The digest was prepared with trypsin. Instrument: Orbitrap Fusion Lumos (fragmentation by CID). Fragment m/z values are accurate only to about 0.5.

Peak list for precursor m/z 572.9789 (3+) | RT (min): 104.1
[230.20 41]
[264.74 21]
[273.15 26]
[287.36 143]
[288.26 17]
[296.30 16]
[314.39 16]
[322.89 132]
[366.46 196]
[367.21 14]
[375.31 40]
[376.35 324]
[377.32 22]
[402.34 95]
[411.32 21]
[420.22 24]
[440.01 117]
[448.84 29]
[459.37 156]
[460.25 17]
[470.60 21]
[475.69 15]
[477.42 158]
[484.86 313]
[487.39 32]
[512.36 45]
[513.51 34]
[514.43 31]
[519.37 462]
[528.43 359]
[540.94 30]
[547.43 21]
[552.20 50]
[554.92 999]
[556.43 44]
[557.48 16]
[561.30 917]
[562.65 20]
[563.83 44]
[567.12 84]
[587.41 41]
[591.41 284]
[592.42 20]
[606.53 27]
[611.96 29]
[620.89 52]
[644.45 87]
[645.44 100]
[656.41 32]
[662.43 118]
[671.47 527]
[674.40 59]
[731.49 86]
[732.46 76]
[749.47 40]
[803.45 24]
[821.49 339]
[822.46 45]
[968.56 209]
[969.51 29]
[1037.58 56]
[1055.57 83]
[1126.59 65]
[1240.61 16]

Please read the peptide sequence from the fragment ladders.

Charge 3+ and m/z 572.9789 put the neutral mass of the precursor at 1715.915 Da.

y series from the C-terminal end, starting value H2O + H+ (19.018):
y1 376.35: +357.33 = K(+229.16)
y2 477.42: +101.07 = T
y3 591.41: +113.99 = N
y4 662.43: +71.02 = A
y5 749.47: +87.04 = S
From the final y ion to the full peptide (MH+): 967.45 = a stretch of undetermined residues

b ladder (N-terminus first), start = proton (1.007):
b ion 587.41: +586.40 = possibly K(+229.16), after taking off the terminal +229.16
b ion 674.40: +86.99 = S
b ion 821.49: +147.09 = F
b ion 968.56: +147.07 = F
b ion 1055.57: +87.01 = S
b ion 1126.59: +71.02 = A
b ion 1240.61: +114.02 = N
Gap between the last b ion and the whole peptide (MH+, less water): 458.30 = a gap (could be K(+229.16) + T, in either order)

Sequence with mass gaps: (586.40 Da)SFFSANTK(tmt).

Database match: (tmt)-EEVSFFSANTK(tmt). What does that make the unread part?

586.40: (tmt)-EEV, 586.317 by calculation
Total: 1715.914 Da calculated, 1715.915 Da from the precursor.

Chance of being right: 0.99
Peaks accounted for: 366.46 (y5-H2O++) | 375.31 (y5++) | 376.35 (y1) | 377.32 (y1 isotope) | 402.34 (b5-H2O++) | 411.32 (b5++) | 440.01 (y6-H2O++) | 448.84 (y6++) | 459.37 (y2-H2O) | 477.42 (y2) | 484.86 (b6++) | 519.37 (b7-H2O++) | 528.43 (b7++) | 554.92 (b8-H2O++) | 563.83 (b8++) | 567.12 (precursor-H2O+++) | 587.41 (b3) | 591.41 (y3) | 592.42 (y3 isotope) | 611.96 (b9-H2O++) | 620.89 (b9++) | 644.45 (y4-H2O) | 645.44 (y4-NH3) | 656.41 (b4-H2O) | 662.43 (y4) | 671.47 (b10++) | 674.40 (b4) | 731.49 (y5-H2O) | 749.47 (y5) | 803.45 (b5-H2O) | 821.49 (b5) | 822.46 (b5 isotope) | 968.56 (b6) | 969.51 (b6 isotope) | 1037.58 (b7-H2O) | 1055.57 (b7) | 1126.59 (b8) | 1240.61 (b9)